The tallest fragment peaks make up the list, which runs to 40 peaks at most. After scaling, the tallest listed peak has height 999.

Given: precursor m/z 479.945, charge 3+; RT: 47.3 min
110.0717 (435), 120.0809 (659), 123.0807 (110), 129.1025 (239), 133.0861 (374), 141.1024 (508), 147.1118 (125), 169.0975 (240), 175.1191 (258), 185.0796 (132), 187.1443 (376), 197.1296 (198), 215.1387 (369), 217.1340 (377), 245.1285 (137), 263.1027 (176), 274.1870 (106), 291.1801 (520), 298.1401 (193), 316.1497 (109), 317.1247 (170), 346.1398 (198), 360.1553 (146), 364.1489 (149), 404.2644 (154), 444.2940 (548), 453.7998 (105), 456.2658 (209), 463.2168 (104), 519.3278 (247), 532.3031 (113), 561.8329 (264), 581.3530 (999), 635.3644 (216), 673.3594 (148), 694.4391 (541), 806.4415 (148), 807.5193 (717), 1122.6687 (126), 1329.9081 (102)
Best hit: APFDTVLIHGLVR - firm
Formula: C67H108N18O17; Calculated mass: 1436.8140 Da; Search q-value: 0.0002; Species: Anaerostipes caccae; Precursor neutral mass: 1436.813 Da
Fragment matches:
mz,ion
110.07,imm(H)
120.08,imm(F)
141.10,a2
169.10,b2
175.12,y1
217.13,internal-PF-CO
245.13,internal-PF
263.10,internal-FD
274.19,y2
291.18,y5 2+
298.14,internal-DTV-H2O
316.15,internal-DTV
346.14,internal-FDT-H2O
360.16,internal-PFD
364.15,internal-FDT
404.26,y7 2+
444.29,y4
453.80,y8 2+
456.27,y12 3+
463.22,internal-FDTV
561.83,y10 2+
581.35,y5
635.36,y11 2+
673.36,internal-PFDTVL
694.44,y6
807.52,y7
1122.67,y10

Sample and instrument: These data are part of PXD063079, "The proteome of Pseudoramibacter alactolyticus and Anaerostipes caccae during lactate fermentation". Species in the dataset: Anaerostipes caccae and Pseudoramibacter alactolyticus. The sample: material: cells; time: mid-exponential phase. The proteins were cleaved with trypsin. The fragmentation method was HCD, and the measurements were made on Q Exactive.